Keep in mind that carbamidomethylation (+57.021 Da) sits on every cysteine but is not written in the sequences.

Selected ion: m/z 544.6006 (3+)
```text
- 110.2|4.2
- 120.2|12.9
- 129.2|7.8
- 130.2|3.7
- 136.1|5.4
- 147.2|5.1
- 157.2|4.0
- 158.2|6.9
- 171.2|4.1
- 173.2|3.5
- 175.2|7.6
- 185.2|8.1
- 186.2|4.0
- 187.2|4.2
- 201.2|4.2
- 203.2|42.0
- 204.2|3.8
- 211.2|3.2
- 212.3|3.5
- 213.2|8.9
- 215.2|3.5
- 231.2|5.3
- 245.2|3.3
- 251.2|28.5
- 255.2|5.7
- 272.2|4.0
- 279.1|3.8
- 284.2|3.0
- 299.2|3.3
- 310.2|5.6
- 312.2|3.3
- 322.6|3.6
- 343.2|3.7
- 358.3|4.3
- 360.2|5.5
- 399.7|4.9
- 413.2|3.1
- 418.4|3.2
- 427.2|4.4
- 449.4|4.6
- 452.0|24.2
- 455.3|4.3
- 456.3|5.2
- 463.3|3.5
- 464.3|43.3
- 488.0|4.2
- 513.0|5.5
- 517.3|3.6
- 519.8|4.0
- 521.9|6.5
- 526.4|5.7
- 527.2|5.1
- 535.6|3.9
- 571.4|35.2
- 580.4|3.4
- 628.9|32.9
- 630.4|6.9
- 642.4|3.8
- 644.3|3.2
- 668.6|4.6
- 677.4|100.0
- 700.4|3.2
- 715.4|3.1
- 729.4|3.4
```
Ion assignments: immonium F 120.2, y1 175.2, a2 251.2, y2 272.2, b2 279.1, y3 343.2, y12+++ 452.0, y4 456.3, y8++ 464.3, y10++ 571.4, y11++ 628.9, y6 642.4, y12++ 677.4
First choice: FMPDVDERGELAPR
Posterior probability: 99%
Mods: none
Chemical formula: C70H110N20O23S
Calculated mass: 1630.7773 Da
Share of listed intensity explained: 53%
Residues whose order the peaks leave open: F1-M2, V5-D6, E7-R8, G9-E10

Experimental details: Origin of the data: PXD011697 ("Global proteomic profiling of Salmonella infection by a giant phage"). Species: Salmonella phage SPN3US. Experimental condition: material: cells; medium: M9CA medium with glucose. Enzyme: trypsin. Acquired on Orbitrap Fusion Lumos. Fragment tolerance: 0.5 m/z.